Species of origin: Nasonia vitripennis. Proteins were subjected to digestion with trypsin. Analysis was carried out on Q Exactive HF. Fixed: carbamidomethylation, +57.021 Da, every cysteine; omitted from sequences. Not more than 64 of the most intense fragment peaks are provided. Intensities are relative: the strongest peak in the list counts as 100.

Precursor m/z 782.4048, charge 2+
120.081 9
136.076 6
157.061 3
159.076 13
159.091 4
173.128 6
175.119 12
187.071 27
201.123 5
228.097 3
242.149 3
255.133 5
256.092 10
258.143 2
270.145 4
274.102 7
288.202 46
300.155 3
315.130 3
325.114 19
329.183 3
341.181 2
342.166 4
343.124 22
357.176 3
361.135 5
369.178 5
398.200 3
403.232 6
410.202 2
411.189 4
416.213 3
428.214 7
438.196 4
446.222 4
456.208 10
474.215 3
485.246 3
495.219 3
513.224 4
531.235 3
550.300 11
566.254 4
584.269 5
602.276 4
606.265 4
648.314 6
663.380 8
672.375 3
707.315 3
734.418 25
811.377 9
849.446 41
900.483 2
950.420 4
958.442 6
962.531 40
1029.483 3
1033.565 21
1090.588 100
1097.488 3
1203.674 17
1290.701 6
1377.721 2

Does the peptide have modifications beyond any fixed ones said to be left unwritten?
Nope.

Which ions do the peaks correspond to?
{"y1+": 175.12, "y2+": 288.20, "y3+": 403.23, "y4+": 550.30, "y5+": 663.38, "y6+": 734.42, "y7+": 849.45, "y8+": 962.53, "y9+": 1033.57, "y10+": 1090.59, "y11+": 1203.67, "y12+": 1290.70, "y13+": 1377.72, "b2+": 187.07, "b3+": 274.10, "b4+": 361.14, "b5+": 474.22, "b6+": 531.24, "b7+": 602.28, "b3-H2O+": 256.09, "b4-H2O+": 343.12, "b5-H2O+": 456.21, "b6-H2O+": 513.22, "b7-H2O+": 584.27, "a2+": 159.08, "a5+": 446.22, "internal SL-CO": 173.13, "internal SL": 201.12, "internal LGA": 242.15, "internal SLG": 258.14, "internal AID": 300.16, "internal SLGA": 329.18, "internal GAID": 357.18, "imm F": 120.08}

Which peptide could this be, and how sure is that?
DASSLGAIDAIFDLR
Confidence: firm, 99%

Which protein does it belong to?
Uncharacterized protein (A0A7M7H4F7), residues 1815 to 1829; it is shared, with other genes numbering 1.

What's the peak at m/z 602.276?
At m/z 602.276: b7+, corresponding to the first 7 residues (DASSLGA), charge 1+.